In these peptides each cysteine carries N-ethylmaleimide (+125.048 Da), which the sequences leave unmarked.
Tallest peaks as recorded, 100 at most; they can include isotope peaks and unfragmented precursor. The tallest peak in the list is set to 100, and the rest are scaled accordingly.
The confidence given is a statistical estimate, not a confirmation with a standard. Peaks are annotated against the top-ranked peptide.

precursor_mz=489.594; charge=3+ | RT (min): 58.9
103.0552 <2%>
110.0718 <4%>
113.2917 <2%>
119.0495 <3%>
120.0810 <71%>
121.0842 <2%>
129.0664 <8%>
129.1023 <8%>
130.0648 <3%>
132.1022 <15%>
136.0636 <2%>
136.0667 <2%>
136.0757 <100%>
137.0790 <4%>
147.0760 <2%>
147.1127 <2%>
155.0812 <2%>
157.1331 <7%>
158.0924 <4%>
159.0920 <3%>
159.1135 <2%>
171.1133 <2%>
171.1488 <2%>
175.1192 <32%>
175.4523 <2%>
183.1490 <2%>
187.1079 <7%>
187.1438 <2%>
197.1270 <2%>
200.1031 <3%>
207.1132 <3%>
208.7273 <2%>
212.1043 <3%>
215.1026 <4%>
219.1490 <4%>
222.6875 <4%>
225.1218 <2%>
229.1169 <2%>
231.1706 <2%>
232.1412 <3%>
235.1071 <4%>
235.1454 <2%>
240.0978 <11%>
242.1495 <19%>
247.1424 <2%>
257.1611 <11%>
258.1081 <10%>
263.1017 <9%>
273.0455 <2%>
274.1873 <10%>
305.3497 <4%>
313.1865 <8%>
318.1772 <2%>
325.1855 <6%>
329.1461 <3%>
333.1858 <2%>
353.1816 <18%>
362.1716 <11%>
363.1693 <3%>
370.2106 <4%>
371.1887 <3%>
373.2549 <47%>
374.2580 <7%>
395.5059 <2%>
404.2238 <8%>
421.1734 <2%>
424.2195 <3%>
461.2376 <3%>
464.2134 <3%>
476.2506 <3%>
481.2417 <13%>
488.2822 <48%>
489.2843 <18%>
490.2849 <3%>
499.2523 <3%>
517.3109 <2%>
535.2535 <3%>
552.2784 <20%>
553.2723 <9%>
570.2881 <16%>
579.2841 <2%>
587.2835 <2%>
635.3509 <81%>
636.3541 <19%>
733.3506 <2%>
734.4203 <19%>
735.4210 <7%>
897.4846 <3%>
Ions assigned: 120.0810 [immonium F]; 121.0842 [immonium F iso1]; 136.0757 [immonium Y]; 137.0790 [immonium Y iso1]; 158.0924 [y1-NH3]; 175.1192 [y1]; 187.1079 [internal DV-CO]; 200.1031 [internal QA]; 207.1132 [internal AY-CO]; 215.1026 [internal DV]; 219.1490 [internal VF-CO]; 235.1071 [internal AY]; 240.0978 [b2-H2O]; 242.1495 [internal QI]; 247.1424 [internal VF]; 257.1611 [y2-NH3]; 258.1081 [b2]; 263.1017 [internal FD]; 274.1873 [y2]; 313.1865 [internal IQA]; 318.1772 [y5++]; 353.1816 [b3-H2O]; 362.1716 [internal VFD]; 363.1693 [internal QAY]; 370.2106 [internal QIQ]; 371.1887 [b3]; 373.2549 [y3]; 374.2580 [y3 iso1]; 461.2376 [internal VFDV]; 476.2506 [y8-NH3++]; 481.2417 [b4-H2O]; 499.2523 [b4]; 552.2784 [b5-H2O]; 570.2881 [b5]; 635.3509 [y5]; 636.3541 [y5 iso1]; 733.3506 [b6]; 734.4203 [y6]; 735.4210 [y6 iso1]; 897.4846 [y7]
Peptide call: EQIQAYVFDVVR 99%
Modified residues: none
Chemical formula: C67H103N17O20
Calculated monoisotopic mass: 1465.7565 Da
Intensity explained: 73%
Residues the ladder does not order: E1-Q2, F8-D9

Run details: Cells homogenized; lipid droplets isolated by ultracentrifugation (floating fat pad), ethanol-precipitated, in-gel trypsin digestion, C18 StageTip cleanup; nanoLC C18 94 min gradient, Q Exactive HF, positive nESI, data-dependent top10 HCD. Conditions of this sample: organism: Mesotaenium endlicherianum; medium: Woods Hole medium; time: 23 days growth; setting: 22 °C, 70-80 µmol photons m-2 s-1. Digested with trypsin. Mass spectrometer: Q Exactive HF. Fragmentation method: HCD.